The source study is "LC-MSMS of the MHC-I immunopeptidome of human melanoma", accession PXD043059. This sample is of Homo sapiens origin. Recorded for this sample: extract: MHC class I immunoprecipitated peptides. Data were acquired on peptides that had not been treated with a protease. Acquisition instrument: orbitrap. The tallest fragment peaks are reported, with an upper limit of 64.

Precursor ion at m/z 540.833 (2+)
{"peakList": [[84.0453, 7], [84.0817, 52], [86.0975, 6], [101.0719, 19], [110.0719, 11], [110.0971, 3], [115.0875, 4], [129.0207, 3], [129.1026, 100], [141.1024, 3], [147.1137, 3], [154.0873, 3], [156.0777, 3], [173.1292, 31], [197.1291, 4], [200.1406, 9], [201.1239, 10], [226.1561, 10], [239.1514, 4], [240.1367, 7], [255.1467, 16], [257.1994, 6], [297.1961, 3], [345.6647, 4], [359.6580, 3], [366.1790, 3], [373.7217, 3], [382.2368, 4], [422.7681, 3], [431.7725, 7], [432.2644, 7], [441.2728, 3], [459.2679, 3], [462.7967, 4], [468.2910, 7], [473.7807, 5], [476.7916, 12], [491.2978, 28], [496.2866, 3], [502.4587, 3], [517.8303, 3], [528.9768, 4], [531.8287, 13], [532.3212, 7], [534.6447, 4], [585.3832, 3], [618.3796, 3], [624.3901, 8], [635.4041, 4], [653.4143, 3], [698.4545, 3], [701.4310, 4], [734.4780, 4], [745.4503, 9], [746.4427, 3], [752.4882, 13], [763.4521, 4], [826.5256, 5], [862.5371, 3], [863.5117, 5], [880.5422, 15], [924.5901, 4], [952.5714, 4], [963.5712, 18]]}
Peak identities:
imm Q-NH3	84.0453
imm K-NH3	84.0817
imm L/I	86.0975
imm Q	101.0719
imm H	110.0719
a2	173.1292
b2	201.1239
y4-NH3^2+	240.1367
y2	255.1467
y3-NH3	366.1790
y7-NH3^2+	432.2644
b8-NH3^2+	473.7807
y4	496.2866
p-H2O^2+	531.8287
p-NH3^2+	532.3212
b5	585.3832
y5	624.3901
b6	698.4545
y6	752.4882
b7	826.5256
y7-NH3	863.5117
y7	880.5422
b8	963.5712
Top candidate: SLQKKLQHV, probability 99%
Chemical formula: C48H85N15O13
Neutral mass: 1079.651 Da